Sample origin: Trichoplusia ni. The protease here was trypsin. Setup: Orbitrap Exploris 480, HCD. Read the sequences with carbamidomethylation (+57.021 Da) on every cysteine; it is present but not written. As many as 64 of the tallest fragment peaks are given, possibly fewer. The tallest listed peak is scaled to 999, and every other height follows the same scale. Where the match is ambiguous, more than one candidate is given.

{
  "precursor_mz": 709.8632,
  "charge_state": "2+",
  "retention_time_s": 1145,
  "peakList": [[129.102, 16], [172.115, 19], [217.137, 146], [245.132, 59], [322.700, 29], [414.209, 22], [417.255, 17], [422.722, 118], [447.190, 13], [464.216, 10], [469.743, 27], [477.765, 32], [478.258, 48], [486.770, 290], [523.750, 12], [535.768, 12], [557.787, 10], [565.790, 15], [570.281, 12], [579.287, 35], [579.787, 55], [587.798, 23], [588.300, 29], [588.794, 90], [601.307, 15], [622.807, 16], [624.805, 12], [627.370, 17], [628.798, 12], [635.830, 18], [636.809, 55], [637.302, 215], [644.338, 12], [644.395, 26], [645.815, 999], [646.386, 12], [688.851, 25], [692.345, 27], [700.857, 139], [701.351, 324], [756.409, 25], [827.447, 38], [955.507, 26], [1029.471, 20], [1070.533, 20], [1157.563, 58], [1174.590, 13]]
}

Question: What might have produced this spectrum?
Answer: MLSDQAEARRNK
Conf.: 99%
Close rivals: none in contention

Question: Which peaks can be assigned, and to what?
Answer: y1-H2O+ = 129.10, a2+ = 217.14, b2+ = 245.13, y3+ = 417.26, b4+ = 447.19, y8-H2O++ = 477.77, y8-NH3++ = 478.26, y8++ = 486.77, y9-NH3++ = 535.77, y10-NH3++ = 579.29, b10++ = 579.79, y10++ = 587.80, y10++ iso1 = 588.30, y5-NH3+ = 627.37, y11-NH3++ = 635.83, b11++ = 636.81, y11++ = 644.34, y5+ = 644.40, p-H2O++ = 700.86, p-NH3++ = 701.35, y6-NH3+ = 756.41, y7-NH3+ = 827.45, y8-NH3+ = 955.51, y9-NH3+ = 1070.53, y10-NH3+ = 1157.56, y10+ = 1174.59

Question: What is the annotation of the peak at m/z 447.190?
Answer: You are looking at b4+ at m/z 447.190, which corresponds to the first 4 residues (MLSD), charge 1+.